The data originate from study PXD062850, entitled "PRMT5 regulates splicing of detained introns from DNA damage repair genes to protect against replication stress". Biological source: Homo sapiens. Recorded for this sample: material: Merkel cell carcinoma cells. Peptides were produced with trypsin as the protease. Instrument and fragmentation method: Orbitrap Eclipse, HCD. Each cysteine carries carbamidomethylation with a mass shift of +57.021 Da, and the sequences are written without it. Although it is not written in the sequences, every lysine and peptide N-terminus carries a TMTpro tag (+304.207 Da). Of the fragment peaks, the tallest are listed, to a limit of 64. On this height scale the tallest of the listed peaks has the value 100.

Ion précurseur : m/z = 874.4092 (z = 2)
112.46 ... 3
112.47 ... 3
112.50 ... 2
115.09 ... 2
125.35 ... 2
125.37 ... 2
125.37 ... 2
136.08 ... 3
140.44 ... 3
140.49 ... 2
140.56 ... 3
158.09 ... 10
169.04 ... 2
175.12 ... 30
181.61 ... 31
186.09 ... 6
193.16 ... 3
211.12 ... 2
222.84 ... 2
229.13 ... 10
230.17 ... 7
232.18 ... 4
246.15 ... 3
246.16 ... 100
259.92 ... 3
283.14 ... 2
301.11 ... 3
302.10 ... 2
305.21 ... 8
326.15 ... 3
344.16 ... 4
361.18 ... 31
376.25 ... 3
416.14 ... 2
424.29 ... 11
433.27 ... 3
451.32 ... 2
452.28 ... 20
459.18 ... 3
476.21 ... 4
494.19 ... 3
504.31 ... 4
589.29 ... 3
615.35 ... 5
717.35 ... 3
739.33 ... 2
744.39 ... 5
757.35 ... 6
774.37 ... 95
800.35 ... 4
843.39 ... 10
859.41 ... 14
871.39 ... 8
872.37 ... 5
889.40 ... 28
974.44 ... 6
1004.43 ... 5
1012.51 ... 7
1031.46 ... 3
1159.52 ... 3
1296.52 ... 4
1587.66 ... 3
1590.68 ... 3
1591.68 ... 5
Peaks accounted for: 175.12 (y1); 246.16 (y2); 361.18 (y3); 476.21 (y4); 589.29 (y5); 717.35 (y6); 774.37 (y7); 889.40 (y8); 1004.43 (y9); 1296.52 (y11); 452.28 (b1); 615.35 (b2); 744.39 (b3); 859.41 (b4); 974.44 (b5); 1031.46 (b6); 1159.52 (b7); 158.09 (y1-NH3); 229.13 (y2-NH3); 344.16 (y3-NH3); 459.18 (y4-NH3); 757.35 (y7-NH3); 871.39 (y8-H2O); 872.37 (y8-NH3); 424.29 (a1); 186.09 (int GQ); 301.11 (int N(deam)GQ); 302.10 (int DDA); 416.14 (int DN(deam)GQ); 136.08 (imm Y); 305.21 (tag ion)
Sequence: FYEDN(deam)GQLDDAR
Posterior probability: 99%
Mods: deamidation on N5 | Formula: C69[13C]7H111N17[15N]2O28 | Precursor mass error: +1.0 ppm | Share of listed intensity explained: 76% | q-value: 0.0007 | Protein match: Pre-mRNA-splicing factor SYF1 (XAB2, Q9HCS7) | Residues: 404-415 | Taxon: Homo sapiens